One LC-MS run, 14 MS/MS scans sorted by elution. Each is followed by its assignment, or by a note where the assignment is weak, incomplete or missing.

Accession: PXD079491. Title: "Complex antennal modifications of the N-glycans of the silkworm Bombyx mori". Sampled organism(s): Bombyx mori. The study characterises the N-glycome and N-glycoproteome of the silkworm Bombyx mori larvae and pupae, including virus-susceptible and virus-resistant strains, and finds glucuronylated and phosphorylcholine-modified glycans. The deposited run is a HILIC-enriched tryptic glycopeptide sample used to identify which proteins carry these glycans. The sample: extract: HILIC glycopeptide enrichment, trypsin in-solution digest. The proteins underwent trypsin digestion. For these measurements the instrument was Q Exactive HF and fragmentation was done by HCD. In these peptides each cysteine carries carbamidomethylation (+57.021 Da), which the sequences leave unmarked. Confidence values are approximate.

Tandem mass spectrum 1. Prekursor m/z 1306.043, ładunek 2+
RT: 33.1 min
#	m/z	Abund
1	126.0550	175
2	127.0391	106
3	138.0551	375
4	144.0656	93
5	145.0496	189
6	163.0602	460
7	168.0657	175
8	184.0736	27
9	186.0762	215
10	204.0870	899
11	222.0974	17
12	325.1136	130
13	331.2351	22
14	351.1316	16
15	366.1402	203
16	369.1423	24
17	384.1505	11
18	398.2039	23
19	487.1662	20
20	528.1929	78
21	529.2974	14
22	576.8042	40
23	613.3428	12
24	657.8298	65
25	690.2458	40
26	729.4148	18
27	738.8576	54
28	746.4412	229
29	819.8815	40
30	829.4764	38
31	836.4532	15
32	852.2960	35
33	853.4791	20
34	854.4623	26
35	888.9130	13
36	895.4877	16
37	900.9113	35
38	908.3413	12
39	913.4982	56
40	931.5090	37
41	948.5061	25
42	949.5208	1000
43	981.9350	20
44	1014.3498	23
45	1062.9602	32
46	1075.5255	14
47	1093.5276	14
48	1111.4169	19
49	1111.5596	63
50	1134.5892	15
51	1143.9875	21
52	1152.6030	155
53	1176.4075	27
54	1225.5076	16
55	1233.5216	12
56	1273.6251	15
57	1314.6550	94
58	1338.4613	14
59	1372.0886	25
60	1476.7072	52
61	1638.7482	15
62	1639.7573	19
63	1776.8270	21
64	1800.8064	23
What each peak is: 138.0551 (HexNAc fragment) | 144.0656 (HexNAc fragment) | 168.0657 (HexNAc-2H2O) | 186.0762 (HexNAc-H2O) | 204.0870 (HexNAc) | 331.2351 (y3) | 366.1402 (HexHexNAc) | 398.2039 (b4-H2O) | 528.1929 (Hex2HexNAc) | 529.2974 (b5) | 576.8042 (Y2++) | 657.8298 (Y3++) | 738.8576 (Y4++) | 746.4412 (Y0) | 819.8815 (Y5++) | 949.5208 (Y1) | 1152.6030 (Y2) | 1314.6550 (Y3) | 1476.7072 (Y4) | 1638.7482 (Y5) | 1639.7573 (Y5 isotope)
Proposed sequence: N(HexNAc2Hex9)TSIIAK
P(correct): 0.90
Explained intensity: 66%
Bonds covered: 2 of 6

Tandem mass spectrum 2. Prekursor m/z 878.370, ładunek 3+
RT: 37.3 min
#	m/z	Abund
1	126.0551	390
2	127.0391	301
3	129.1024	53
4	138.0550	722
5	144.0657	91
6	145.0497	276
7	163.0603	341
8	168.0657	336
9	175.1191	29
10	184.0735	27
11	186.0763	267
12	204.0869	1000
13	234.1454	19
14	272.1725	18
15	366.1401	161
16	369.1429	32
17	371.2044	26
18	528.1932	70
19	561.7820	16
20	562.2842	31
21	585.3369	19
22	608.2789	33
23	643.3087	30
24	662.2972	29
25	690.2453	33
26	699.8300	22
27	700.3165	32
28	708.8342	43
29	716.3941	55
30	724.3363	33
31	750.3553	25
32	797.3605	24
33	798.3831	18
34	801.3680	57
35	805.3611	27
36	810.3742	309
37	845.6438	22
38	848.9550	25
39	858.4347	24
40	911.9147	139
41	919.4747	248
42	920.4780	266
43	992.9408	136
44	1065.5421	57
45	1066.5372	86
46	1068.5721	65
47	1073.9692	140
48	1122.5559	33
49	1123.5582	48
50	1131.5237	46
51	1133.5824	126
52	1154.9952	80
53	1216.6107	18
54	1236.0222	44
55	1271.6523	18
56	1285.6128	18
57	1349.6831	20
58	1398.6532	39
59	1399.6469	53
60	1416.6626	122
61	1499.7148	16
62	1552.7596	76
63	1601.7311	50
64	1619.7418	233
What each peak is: 129.1024 (y1-H2O) | 138.0550 (HexNAc fragment) | 144.0657 (HexNAc fragment) | 168.0657 (HexNAc-2H2O) | 186.0763 (HexNAc-H2O) | 204.0869 (HexNAc) | 234.1454 (y2) | 366.1401 (HexHexNAc) | 371.2044 (y3) | 528.1932 (Hex2HexNAc) | 585.3369 (y5) | 608.2789 (Y2+++) | 662.2972 (Y3+++) | 708.8342 (Y0++) | 810.3742 (Y1++) | 858.4347 (y8) | 911.9147 (Y2++) | 992.9408 (Y3++) | 1073.9692 (Y4++) | 1154.9952 (Y5++) | 1416.6626 (Y0) | 1619.7418 (Y1)
Proposed sequence: ESLDN(HexNAc2Hex5)GTDTIHSK
P(correct): 0.90
Explained intensity: 56%
Bonds covered: 4 of 12
Protein match: Laminin subunit alpha (A0A8R2LYW9)
Residues: 2778-2790

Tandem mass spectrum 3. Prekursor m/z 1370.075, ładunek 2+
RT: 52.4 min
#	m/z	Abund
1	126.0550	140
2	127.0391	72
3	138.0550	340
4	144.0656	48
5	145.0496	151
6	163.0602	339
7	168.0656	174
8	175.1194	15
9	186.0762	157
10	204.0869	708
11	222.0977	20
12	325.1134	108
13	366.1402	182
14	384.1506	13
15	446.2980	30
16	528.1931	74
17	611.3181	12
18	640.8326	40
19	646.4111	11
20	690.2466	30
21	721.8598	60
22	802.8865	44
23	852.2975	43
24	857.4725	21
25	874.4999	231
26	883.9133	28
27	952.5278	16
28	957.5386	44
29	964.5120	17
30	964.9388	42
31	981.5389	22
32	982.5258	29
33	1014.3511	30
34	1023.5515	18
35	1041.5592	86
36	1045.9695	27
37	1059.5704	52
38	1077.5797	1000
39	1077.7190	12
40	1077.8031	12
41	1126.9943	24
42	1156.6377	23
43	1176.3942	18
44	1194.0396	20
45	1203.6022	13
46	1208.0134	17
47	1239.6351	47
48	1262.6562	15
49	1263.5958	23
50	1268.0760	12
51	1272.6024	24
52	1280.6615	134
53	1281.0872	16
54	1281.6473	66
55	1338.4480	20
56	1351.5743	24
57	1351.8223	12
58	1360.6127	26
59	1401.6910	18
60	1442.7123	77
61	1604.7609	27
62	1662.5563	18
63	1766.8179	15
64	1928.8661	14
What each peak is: 138.0550 (HexNAc fragment) | 144.0656 (HexNAc fragment) | 168.0656 (HexNAc-2H2O) | 186.0762 (HexNAc-H2O) | 204.0869 (HexNAc) | 366.1402 (HexHexNAc) | 446.2980 (y4) | 528.1931 (Hex2HexNAc) | 611.3181 (b6-H2O) | 640.8326 (Y2++) | 646.4111 (y6) | 721.8598 (Y3++) | 802.8865 (Y4++) | 874.4999 (Y0) | 883.9133 (Y5++) | 1077.5797 (Y1) | 1280.6615 (Y2) | 1442.7123 (Y3) | 1604.7609 (Y4) | 1766.8179 (Y5)
Proposed sequence: N(HexNAc2Hex9)NSISIVK
P(correct): 0.90
Explained intensity: 65%
Bonds covered: 2 of 7
Protein match: Uncharacterized protein (A0A8R2DKY0)
Residues: 432-439

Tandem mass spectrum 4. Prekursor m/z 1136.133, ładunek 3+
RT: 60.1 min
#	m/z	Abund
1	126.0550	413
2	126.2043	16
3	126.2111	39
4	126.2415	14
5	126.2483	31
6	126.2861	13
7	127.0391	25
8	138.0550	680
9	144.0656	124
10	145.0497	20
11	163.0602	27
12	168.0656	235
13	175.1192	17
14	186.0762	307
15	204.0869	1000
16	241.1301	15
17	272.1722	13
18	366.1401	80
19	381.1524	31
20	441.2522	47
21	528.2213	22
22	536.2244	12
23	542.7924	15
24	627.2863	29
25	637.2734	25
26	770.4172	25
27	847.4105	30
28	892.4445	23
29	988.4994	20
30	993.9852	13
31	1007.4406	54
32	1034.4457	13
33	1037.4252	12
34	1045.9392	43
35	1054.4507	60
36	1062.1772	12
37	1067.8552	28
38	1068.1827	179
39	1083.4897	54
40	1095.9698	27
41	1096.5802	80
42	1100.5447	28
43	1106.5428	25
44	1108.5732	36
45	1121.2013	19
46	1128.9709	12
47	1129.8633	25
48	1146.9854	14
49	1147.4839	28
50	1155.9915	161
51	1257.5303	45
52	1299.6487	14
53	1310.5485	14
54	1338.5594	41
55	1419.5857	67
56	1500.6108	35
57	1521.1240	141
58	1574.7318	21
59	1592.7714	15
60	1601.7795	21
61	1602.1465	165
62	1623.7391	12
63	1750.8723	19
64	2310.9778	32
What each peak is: 138.0550 (HexNAc fragment) | 144.0656 (HexNAc fragment) | 168.0656 (HexNAc-2H2O) | 175.1192 (y1) | 186.0762 (HexNAc-H2O) | 204.0869 (HexNAc) | 366.1401 (HexHexNAc) | 381.1524 (b3) | 528.2213 (b4) | 536.2244 (y4) | 627.2863 (b5) | 637.2734 (y5) | 847.4105 (y7) | 1007.4406 (y8) | 1054.4507 (Y0++) | 1155.9915 (Y1++) | 1257.5303 (Y2++) | 1310.5485 (y11) | 1338.5594 (Y3++) | 1419.5857 (Y4++) | 1500.6108 (Y5++) | 2310.9778 (Y1)
Proposed sequence: NEHFVGN(HexNAc4Hex3)STDCPITCSNR
P(correct): 0.90
Explained intensity: 63%
Bonds covered: 9 of 17
Protein match: TIL domain-containing protein (A0A8R1WGP3)
Residues: 28-45

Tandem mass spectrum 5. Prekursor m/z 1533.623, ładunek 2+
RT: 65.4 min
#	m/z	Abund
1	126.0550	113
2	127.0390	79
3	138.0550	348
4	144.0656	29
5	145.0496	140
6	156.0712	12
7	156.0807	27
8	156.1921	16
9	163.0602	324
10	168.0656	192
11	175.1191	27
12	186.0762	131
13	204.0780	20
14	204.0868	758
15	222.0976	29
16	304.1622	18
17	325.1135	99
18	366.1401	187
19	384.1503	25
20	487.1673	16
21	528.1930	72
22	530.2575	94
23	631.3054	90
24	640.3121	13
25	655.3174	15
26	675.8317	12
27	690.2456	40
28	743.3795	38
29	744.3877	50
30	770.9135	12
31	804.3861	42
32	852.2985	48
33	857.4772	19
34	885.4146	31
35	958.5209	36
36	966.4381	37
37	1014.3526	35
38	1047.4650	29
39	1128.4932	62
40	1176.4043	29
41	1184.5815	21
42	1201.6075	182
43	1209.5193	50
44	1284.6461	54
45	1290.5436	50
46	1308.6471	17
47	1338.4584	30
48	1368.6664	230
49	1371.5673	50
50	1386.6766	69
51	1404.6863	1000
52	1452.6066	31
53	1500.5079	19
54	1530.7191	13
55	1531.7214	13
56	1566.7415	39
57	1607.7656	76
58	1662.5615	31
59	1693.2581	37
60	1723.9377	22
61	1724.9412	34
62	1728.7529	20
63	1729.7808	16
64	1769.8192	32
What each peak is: 138.0550 (HexNAc fragment) | 144.0656 (HexNAc fragment) | 168.0656 (HexNAc-2H2O) | 175.1191 (y1) | 186.0762 (HexNAc-H2O) | 204.0868 (HexNAc) | 304.1622 (y2) | 366.1401 (HexHexNAc) | 528.1930 (Hex2HexNAc) | 530.2575 (y4) | 631.3054 (y5) | 744.3877 (y6) | 804.3861 (Y2++) | 857.4772 (y7) | 885.4146 (Y3++) | 958.5209 (y8) | 966.4381 (Y4++) | 1047.4650 (Y5++) | 1201.6075 (Y0) | 1404.6863 (Y1) | 1607.7656 (Y2) | 1769.8192 (Y3)
Proposed sequence: N(HexNAc2Hex9)ETLLTPEER
P(correct): 0.90
Explained intensity: 63%
Bonds covered: 7 of 9
Protein match: BOS complex subunit NCLN (A0A8R1WPS8)
Residues: 111-120

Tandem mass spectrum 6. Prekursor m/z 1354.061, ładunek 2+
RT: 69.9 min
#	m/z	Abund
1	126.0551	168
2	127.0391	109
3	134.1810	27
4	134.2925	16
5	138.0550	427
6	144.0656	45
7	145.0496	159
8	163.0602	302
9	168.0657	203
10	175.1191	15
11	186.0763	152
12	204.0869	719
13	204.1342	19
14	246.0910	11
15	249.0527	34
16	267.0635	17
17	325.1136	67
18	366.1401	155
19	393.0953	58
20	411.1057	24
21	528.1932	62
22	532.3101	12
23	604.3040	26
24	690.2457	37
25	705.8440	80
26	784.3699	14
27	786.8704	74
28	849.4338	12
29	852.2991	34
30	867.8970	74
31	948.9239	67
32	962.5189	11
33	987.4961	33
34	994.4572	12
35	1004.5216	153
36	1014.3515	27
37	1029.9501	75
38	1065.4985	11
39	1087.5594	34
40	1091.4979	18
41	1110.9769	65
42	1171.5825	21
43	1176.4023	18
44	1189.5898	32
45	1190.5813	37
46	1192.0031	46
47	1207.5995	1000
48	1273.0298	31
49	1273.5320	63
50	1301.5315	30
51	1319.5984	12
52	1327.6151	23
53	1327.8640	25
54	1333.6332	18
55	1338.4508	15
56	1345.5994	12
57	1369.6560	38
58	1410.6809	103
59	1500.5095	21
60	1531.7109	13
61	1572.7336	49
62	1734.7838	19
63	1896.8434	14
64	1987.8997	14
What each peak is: 138.0550 (HexNAc fragment) | 144.0656 (HexNAc fragment) | 168.0657 (HexNAc-2H2O) | 186.0763 (HexNAc-H2O) | 204.0869 (HexNAc) | 204.1342 (y2) | 246.0910 (b2) | 366.1401 (HexHexNAc) | 528.1932 (Hex2HexNAc) | 532.3101 (y5) | 604.3040 (Y1++) | 705.8440 (Y2++) | 784.3699 (b7-NH3) | 786.8704 (Y3++) | 867.8970 (Y4++) | 948.9239 (Y5++) | 1004.5216 (Y0) | 1207.5995 (Y1) | 1410.6809 (Y2) | 1572.7336 (Y3) | 1734.7838 (Y4) | 1896.8434 (Y5)
Proposed sequence: NMLN(HexNAc2Hex8)NTLGK
P(correct): 0.90
Explained intensity: 65%
Bonds covered: 3 of 8
Protein match: Thioredoxin domain-containing protein (A0A8R1WKG5)
Residues: 216-224

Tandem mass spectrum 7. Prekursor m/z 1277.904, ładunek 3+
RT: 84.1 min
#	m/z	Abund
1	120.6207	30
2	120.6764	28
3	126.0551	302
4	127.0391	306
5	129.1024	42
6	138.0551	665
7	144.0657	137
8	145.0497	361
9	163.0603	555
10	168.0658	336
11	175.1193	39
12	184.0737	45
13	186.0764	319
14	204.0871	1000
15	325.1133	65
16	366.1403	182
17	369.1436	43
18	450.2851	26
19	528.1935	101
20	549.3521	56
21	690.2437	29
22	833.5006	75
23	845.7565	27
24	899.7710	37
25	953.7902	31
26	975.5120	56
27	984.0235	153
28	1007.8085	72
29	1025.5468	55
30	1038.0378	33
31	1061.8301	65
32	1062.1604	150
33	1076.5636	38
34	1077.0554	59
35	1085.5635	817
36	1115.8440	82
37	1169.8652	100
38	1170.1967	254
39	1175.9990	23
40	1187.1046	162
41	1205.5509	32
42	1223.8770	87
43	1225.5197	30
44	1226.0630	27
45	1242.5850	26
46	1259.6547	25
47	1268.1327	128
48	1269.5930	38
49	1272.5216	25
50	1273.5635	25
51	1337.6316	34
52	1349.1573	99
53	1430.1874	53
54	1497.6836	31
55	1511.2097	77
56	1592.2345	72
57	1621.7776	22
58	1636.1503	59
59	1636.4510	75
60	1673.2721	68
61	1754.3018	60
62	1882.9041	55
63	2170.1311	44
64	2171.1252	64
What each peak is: none
Proposed sequence: not identified

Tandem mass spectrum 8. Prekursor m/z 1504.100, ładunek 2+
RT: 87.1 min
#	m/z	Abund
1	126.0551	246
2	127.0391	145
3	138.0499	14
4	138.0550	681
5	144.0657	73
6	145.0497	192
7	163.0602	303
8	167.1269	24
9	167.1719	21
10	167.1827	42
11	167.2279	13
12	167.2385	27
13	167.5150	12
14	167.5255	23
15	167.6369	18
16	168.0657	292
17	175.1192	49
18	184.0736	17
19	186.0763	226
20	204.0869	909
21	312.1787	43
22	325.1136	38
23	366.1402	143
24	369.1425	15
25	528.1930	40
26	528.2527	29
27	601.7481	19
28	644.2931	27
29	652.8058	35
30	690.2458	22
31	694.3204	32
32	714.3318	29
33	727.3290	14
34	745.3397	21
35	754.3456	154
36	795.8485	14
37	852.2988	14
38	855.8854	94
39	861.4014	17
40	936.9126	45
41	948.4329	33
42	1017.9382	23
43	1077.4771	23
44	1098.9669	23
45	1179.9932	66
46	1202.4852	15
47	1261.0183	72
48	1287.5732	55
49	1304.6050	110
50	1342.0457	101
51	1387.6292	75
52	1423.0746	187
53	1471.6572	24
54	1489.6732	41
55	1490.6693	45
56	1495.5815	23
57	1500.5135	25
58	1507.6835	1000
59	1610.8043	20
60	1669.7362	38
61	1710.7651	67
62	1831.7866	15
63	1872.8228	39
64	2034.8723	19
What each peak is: 138.0550 (HexNAc fragment) | 144.0657 (HexNAc fragment) | 168.0657 (HexNAc-2H2O) | 175.1192 (y1) | 186.0763 (HexNAc-H2O) | 204.0869 (HexNAc) | 312.1787 (y2) | 366.1402 (HexHexNAc) | 528.1930 (Hex2HexNAc) | 528.2527 (y4) | 652.8058 (Y0++) | 714.3318 (y5) | 754.3456 (Y1++) | 855.8854 (Y2++) | 861.4014 (y6) | 936.9126 (Y3++) | 948.4329 (y7) | 1017.9382 (Y4++) | 1077.4771 (y8) | 1098.9669 (Y5++) | 1304.6050 (Y0) | 1507.6835 (Y1) | 1710.7651 (Y2) | 1872.8228 (Y3) | 2034.8723 (Y4)
Proposed sequence: LN(HexNAc2Hex8)ESFWSEHR
P(correct): 0.90
Explained intensity: 66%
Bonds covered: 7 of 9

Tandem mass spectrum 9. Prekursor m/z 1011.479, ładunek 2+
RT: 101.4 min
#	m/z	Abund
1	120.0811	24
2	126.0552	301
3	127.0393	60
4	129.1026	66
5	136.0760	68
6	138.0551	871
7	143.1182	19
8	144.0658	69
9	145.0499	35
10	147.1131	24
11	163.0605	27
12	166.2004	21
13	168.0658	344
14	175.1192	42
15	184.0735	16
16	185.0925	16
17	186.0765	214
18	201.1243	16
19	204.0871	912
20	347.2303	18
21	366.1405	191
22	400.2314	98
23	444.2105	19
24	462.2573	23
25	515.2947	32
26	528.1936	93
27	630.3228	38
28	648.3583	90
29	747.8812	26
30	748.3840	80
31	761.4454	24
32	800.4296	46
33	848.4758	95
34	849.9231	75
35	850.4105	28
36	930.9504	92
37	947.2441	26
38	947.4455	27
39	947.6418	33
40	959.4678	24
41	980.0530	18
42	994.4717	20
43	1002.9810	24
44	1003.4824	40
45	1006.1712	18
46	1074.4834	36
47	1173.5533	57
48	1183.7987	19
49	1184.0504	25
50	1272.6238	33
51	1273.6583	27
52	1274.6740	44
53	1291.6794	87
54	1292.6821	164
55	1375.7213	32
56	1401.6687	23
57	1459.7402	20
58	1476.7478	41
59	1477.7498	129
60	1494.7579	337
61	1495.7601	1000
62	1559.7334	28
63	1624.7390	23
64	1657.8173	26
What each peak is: 129.1026 (y1-H2O) | 138.0551 (HexNAc fragment) | 144.0658 (HexNAc fragment) | 147.1131 (y1) | 168.0658 (HexNAc-2H2O) | 186.0765 (HexNAc-H2O) | 201.1243 (IS internal) | 204.0871 (HexNAc) | 347.2303 (y3) | 366.1405 (HexHexNAc) | 444.2105 (b4) | 462.2573 (y4) | 528.1936 (Hex2HexNAc) | 648.3583 (y6) | 747.8812 (Y1++) | 761.4454 (y7) | 848.4758 (y8) | 1291.6794 (Y0) | 1494.7579 (Y1)
Proposed sequence: ESN(HexNAc2Hex2)ISISVDSLK
P(correct): 0.90
Explained intensity: 53%
Bonds covered: 6 of 11

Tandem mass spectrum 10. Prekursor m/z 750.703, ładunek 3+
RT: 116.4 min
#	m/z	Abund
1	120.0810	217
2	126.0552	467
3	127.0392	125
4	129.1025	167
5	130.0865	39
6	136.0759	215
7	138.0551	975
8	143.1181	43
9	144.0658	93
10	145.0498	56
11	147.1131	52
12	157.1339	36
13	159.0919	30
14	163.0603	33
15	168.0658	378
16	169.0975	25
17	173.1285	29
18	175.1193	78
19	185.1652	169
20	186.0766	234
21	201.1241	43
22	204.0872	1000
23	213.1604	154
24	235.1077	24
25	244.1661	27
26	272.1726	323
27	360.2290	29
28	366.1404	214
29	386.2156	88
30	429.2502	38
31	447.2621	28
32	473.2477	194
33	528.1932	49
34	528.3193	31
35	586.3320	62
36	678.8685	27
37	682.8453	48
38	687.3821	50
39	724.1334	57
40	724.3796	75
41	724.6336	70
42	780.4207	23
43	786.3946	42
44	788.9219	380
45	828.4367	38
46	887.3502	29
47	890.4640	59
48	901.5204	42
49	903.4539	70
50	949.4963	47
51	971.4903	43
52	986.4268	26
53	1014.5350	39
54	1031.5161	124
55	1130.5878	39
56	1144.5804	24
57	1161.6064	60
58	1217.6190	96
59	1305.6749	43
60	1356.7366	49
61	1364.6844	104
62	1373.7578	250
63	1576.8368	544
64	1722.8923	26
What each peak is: 120.0810 (imm(F)) | 138.0551 (HexNAc fragment) | 144.0658 (HexNAc fragment) | 168.0658 (HexNAc-2H2O) | 173.1285 (IS-CO internal) | 175.1193 (y1) | 185.1652 (a2) | 186.0766 (HexNAc-H2O) | 201.1241 (IS internal) | 204.0872 (HexNAc) | 213.1604 (b2) | 235.1077 (FS internal) | 272.1726 (y2) | 360.2290 (b3) | 366.1404 (HexHexNAc) | 386.2156 (y3) | 429.2502 (b4-H2O) | 447.2621 (b4) | 473.2477 (y4) | 528.1932 (Hex2HexNAc) | 528.3193 (b5-H2O) | 586.3320 (y5) | 687.3821 (Y0++) | 788.9219 (Y1++) | 828.4367 (y7) | 890.4640 (Y2++) | 901.5204 (b8) | 971.4903 (Y3++) | 1014.5350 (y9) | 1144.5804 (y10-NH3) | 1161.6064 (y10) | 1373.7578 (Y0) | 1576.8368 (Y1) | 1722.8923 (Y1+Fuc)
Proposed sequence: VLFSVQNISNPR carrying about 876 Da of N-glycan of unsettled composition
P(correct): 0.90

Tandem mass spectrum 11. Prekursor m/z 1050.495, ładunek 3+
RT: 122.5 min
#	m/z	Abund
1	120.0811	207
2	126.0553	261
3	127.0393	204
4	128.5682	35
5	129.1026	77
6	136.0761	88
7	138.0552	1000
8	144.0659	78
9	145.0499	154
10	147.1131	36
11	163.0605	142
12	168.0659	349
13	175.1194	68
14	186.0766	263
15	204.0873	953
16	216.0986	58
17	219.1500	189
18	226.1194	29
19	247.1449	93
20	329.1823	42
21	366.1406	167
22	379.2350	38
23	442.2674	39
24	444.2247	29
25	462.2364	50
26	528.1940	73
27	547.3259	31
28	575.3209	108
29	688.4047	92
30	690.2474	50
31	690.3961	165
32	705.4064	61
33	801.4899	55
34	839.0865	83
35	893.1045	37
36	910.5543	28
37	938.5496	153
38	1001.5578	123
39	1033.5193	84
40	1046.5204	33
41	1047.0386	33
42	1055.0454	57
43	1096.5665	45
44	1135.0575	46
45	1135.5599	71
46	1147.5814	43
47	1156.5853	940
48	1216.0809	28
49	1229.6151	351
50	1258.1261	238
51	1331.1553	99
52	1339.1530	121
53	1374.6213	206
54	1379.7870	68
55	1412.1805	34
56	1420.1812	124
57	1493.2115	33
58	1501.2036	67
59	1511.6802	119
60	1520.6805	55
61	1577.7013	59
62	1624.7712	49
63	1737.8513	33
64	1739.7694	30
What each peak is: 120.0811 (imm(F)) | 136.0761 (imm(Y)) | 138.0552 (HexNAc fragment) | 144.0659 (HexNAc fragment) | 168.0659 (HexNAc-2H2O) | 175.1194 (y1) | 186.0766 (HexNAc-H2O) | 204.0873 (HexNAc) | 216.0986 (SQ internal) | 219.1500 (a2) | 247.1449 (b2) | 329.1823 (SQI internal) | 366.1406 (HexHexNAc) | 442.2674 (SQII internal) | 444.2247 (b4-H2O) | 462.2364 (b4) | 528.1940 (Hex2HexNAc) | 547.3259 (a5) | 575.3209 (b5) | 688.4047 (b6) | 801.4899 (b7) | 839.0865 (Y2+++) | 893.1045 (Y3+++) | 910.5543 (a8) | 938.5496 (b8) | 1055.0454 (Y0++) | 1156.5853 (Y1++) | 1229.6151 (Y1+Fuc++) | 1258.1261 (Y2++) | 1331.1553 (Y2+Fuc++) | 1339.1530 (Y3++) | 1420.1812 (Y4++) | 1501.2036 (Y5++)
Proposed sequence: FVSQIIIHPEYN(HexNAc2Hex3Fuc1)ASTFSR at M+2
P(correct): 0.90
Explained intensity: 72%
Bonds covered: 7 of 17

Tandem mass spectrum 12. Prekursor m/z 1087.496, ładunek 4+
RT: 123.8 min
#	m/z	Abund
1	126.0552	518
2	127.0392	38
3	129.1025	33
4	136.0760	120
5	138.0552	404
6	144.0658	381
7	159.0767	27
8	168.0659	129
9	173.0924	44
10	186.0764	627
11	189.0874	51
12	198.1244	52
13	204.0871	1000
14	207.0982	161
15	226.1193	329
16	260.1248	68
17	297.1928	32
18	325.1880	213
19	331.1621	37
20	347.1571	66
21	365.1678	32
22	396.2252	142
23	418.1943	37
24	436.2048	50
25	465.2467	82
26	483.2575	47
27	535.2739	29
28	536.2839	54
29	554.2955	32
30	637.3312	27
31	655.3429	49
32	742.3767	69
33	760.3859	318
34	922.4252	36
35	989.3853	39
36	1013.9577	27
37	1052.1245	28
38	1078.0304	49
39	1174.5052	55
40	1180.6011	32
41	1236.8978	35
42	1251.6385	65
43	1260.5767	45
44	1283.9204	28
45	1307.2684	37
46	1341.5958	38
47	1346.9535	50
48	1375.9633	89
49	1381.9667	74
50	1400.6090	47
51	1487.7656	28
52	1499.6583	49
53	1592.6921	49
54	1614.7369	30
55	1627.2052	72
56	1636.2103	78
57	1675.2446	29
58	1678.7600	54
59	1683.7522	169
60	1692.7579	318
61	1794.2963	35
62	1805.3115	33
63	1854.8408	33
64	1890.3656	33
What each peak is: none
Proposed sequence: unknown

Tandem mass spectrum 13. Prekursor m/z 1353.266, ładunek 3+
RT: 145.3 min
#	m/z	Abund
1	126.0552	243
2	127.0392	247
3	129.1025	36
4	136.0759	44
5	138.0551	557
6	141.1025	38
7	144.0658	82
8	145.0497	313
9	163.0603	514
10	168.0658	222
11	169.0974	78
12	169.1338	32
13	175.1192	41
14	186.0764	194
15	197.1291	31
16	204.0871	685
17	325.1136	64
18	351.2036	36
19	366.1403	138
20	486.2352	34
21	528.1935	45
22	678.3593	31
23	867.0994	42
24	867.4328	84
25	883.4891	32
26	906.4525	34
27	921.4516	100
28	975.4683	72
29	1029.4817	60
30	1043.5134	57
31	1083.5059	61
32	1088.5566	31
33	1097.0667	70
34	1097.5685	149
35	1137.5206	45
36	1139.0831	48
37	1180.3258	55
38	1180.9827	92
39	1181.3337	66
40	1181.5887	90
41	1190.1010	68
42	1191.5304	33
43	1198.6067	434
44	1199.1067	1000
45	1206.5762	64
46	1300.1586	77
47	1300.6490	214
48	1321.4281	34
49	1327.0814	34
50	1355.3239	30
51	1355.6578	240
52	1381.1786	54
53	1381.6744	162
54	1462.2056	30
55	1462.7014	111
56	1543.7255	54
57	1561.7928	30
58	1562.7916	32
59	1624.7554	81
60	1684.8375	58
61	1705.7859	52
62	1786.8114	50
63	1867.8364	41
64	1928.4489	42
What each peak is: 129.1025 (y1-H2O) | 136.0759 (imm(Y)) | 138.0551 (HexNAc fragment) | 144.0658 (HexNAc fragment) | 168.0658 (HexNAc-2H2O) | 186.0764 (HexNAc-H2O) | 204.0871 (HexNAc) | 366.1403 (HexHexNAc) | 528.1935 (Hex2HexNAc) | 867.0994 (Y2+++) | 867.4328 (Y2+++ isotope) | 906.4525 (y8) | 1043.5134 (y9) | 1097.0667 (Y0++) | 1097.5685 (Y0++ isotope) | 1198.6067 (Y1++) | 1199.1067 (Y1++ isotope) | 1206.5762 (y10) | 1300.1586 (Y2++) | 1300.6490 (Y2++ isotope) | 1381.1786 (Y3++) | 1381.6744 (Y3++ isotope) | 1462.2056 (Y4++) | 1561.7928 (y13) | 1562.7916 (y13 isotope) | 1684.8375 (b15-H2O)
Proposed sequence: IGNFSIELLYHTSNLEQSK, glycosylated (about 1865 Da of glycan, composition uncertain)
P(correct): 0.90

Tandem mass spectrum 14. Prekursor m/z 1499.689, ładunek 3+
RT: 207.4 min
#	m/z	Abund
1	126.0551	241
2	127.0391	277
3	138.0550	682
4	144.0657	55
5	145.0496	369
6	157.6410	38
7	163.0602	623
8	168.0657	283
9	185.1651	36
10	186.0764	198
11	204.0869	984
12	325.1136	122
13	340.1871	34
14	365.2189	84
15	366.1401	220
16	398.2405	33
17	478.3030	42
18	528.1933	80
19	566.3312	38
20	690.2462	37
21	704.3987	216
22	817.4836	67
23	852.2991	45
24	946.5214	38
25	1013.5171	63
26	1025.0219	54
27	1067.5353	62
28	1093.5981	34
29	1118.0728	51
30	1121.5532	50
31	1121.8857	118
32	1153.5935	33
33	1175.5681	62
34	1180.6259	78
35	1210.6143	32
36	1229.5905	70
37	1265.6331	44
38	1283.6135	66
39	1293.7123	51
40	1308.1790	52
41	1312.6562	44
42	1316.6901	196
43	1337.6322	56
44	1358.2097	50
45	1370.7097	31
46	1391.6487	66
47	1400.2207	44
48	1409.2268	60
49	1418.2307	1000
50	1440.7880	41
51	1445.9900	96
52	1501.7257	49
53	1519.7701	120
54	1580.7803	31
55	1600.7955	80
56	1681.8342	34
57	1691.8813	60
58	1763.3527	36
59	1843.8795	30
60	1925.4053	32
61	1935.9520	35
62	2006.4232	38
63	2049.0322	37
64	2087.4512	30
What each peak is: 138.0550 (HexNAc fragment) | 144.0657 (HexNAc fragment) | 168.0657 (HexNAc-2H2O) | 185.1651 (a2) | 186.0764 (HexNAc-H2O) | 204.0869 (HexNAc) | 340.1871 (ELP internal) | 365.2189 (y3) | 366.1401 (HexHexNAc) | 398.2405 (b4) | 478.3030 (y4) | 528.1933 (Hex2HexNAc) | 566.3312 (b6-H2O) | 704.3987 (y6) | 817.4836 (y7) | 946.5214 (y8) | 1013.5171 (b19++) | 1025.0219 (y18++) | 1067.5353 (Y3+++) | 1093.5981 (y9) | 1118.0728 (y20++) | 1121.5532 (Y4+++) | 1121.8857 (Y4+++ isotope) | 1153.5935 (y21++) | 1175.5681 (b12-NH3) | 1180.6259 (y10) | 1210.6143 (y22++) | 1293.7123 (y11) | 1316.6901 (Y0++) | 1418.2307 (Y1++) | 1440.7880 (y12) | 1519.7701 (Y2++) | 1600.7955 (Y3++) | 1681.8342 (Y4++) | 1691.8813 (y15) | 1935.9520 (y17) | 2049.0322 (y18)
Proposed sequence: LVNASVIEDGGHFLSFELPEIFAK plus an N-glycan near 1865 Da; its composition is open
P(correct): 0.90